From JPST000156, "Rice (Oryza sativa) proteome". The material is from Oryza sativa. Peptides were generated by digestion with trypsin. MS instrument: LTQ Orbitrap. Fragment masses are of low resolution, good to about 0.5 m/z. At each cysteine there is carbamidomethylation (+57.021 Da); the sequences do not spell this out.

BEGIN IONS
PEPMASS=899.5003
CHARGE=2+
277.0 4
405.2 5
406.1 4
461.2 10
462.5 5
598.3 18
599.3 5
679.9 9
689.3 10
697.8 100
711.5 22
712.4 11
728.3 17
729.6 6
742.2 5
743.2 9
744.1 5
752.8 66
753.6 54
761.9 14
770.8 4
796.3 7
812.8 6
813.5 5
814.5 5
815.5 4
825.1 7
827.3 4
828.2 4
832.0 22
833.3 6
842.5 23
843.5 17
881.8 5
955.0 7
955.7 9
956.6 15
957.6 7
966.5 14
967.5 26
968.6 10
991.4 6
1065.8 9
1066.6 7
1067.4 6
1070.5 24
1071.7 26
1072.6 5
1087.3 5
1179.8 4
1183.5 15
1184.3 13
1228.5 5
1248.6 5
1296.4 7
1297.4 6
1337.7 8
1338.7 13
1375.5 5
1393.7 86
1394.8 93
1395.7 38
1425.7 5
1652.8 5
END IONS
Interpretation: YLQPLIDIMLHSQVK
ID confidence: 99%
Other candidates: n/a
Precursor error: +0.1 ppm
Intensity explained: 46%
Bonds covered: 6 of 14
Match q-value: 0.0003
Protein: OSJNBa0053K19.25 protein (OsJ_16233, Q7XPP8)
Species: Oryza sativa
Observed mass: 1796.986 Da
Order not shown by the fragments: Y1-L2, P4-I6, M9-H11, S12-K15
Peak assignments:
y12^2: 697.8
y12 isotope: 1394.8
y12: 1393.7
y9: 1070.5
y7: 842.5
y6 or b6-NH3: 711.5
y5 or b5-NH3: 598.3
b6: 728.3
y10 or b10-NH3: 1183.5
b8: 956.6
y4: 461.2
y8: 955.7
b11: 1337.7
b8 isotope: 957.6
b3: 405.2
b2: 277.0